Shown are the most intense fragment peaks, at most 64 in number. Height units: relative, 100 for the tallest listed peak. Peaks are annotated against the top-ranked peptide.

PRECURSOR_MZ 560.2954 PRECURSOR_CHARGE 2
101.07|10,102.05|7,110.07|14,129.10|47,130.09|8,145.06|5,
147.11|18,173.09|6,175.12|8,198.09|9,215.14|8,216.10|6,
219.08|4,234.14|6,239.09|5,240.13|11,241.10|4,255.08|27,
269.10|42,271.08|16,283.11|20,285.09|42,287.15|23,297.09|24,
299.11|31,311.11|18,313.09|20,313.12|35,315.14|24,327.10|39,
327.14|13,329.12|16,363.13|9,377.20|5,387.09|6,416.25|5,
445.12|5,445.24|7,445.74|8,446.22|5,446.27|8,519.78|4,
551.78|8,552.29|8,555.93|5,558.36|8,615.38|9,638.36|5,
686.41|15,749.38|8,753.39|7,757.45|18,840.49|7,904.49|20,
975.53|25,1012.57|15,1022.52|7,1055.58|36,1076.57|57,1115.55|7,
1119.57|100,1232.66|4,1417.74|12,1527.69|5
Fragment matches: y1-H2O = 129.10, y1-NH3 = 130.09, b1 = 145.06, y1 = 147.11, b2-H2O = 198.09, b2 = 216.10, b3 = 363.13, y4 = 416.25, precursor-NH3++ = 551.78, y6 = 615.38, y7 = 686.41, y8 = 757.45, y9-CH4SO = 840.49, y9 = 904.49, y10 = 975.53, precursor = 1119.57
Interpretation: (+43.01)-TAM(+15.99)AAAKAPTK
How sure: 80%
Competing matches: other (20%)
Precursor neutral mass: 1118.576 Da

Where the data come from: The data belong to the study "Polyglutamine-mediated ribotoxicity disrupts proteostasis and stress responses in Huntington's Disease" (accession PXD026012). The study covers Homo sapiens and Mus musculus. The study asks how polyglutamine-expanded huntingtin disrupts translation, leading to ribosome pausing, collisions and eIF5A depletion in Huntington's disease models. Proteomics was done on isolated polysomes, including RNase-digested polysomes, and on detergent-resistant aggregate fractions from HD mouse brain and cultured cells. Experimental condition: method: HCD, Orbitrap MS/MS peak list (MaxQuant). Peptides were produced with trypsin as the protease. Fragment m/z values are singly charged equivalents where a charge could be assigned, and as recorded otherwise.